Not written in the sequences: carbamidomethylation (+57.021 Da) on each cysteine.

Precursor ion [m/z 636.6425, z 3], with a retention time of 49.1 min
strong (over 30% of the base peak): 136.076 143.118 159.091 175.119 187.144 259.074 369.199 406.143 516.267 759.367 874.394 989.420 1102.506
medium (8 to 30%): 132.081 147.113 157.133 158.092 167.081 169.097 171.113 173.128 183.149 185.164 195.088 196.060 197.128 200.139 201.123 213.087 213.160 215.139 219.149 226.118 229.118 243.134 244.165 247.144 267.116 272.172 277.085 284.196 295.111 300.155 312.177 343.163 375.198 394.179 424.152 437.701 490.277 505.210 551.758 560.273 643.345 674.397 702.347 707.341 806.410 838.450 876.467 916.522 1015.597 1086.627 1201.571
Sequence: LGLEM(+15.99)FVLDDGWFGHR
Confidence: 0.50
Next best: LGIEM(+15.99)FVLDDGWFGHR [0.50]
Measured neutral mass: 1906.906 Da
Fragment assignments for the leading candidate:
a2	143.118
y1-NH3	158.092
W immonium	159.091
b2	171.113
y1	175.119
VL-CO internal	185.164
GH internal	195.088
LD-CO internal	201.123
VL internal	213.160
LE-CO internal	215.139
FV-CO internal	219.149
LD internal	229.118
LE internal	243.134
FV internal	247.144
EM(+15.99)-H2O internal	259.074
M(+15.99)F-CO internal	267.116
EM(+15.99) internal	277.085
b3	284.196
M(+15.99)F internal	295.111
GLE internal	300.155
y2	312.177
y5-NH3++	343.163
y3	369.199
M(+15.99)FV internal	394.179
EM(+15.99)F-H2O internal	406.143
EM(+15.99)F internal	424.152
y7++	437.701
y4	516.267
y9++	551.758
b5	560.273
b6-CH4SO	643.345
y5	702.347
b6	707.341
y6	759.367
b7	806.410
y7	874.394
y8	989.420
y9	1102.506
y10	1201.571

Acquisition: Cleavage enzyme: trypsin. Measured on Q Exactive (HCD).